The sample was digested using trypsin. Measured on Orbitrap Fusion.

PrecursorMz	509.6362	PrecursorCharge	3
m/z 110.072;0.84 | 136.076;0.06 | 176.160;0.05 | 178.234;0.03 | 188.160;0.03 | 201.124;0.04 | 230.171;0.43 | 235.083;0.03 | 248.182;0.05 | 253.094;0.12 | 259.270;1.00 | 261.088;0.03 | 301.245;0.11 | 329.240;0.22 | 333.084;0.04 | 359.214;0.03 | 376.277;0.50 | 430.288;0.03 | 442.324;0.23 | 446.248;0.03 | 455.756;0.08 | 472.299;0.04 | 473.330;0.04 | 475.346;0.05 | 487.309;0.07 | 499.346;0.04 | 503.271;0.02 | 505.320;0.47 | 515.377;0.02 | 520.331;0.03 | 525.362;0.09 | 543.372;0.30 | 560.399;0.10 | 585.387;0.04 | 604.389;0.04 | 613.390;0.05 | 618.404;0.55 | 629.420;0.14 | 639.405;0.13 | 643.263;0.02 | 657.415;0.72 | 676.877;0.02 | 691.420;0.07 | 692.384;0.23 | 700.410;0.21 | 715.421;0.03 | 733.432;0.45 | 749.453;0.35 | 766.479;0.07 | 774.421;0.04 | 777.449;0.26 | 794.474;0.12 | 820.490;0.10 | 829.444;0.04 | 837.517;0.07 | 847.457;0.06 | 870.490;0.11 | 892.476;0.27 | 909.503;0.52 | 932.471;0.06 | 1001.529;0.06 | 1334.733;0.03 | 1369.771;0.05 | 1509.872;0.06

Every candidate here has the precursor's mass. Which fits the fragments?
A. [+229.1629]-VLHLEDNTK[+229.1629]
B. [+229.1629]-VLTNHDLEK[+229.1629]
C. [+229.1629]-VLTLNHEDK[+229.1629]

B fits best.

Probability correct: 99%
Peak labels: 376.277 = y1, 505.320 = y2, 618.404 = y3, 733.432 = y4, 870.490 = y5, 329.240 = b1, 442.324 = b2, 543.372 = b3, 657.415 = b4, 794.474 = b5, 909.503 = b6, 487.309 = y2-H2O, 715.421 = y4-H2O, 525.362 = b3-H2O, 639.405 = b4-H2O, 777.449 = b5-NH3, 892.476 = b6-NH3, 446.248 = b6-H2O++, 301.245 = a1, 515.377 = a3, 629.420 = a4, 766.479 = a5, 253.094 = HD internal, 110.072 = imm H, 230.171 = cleaved tag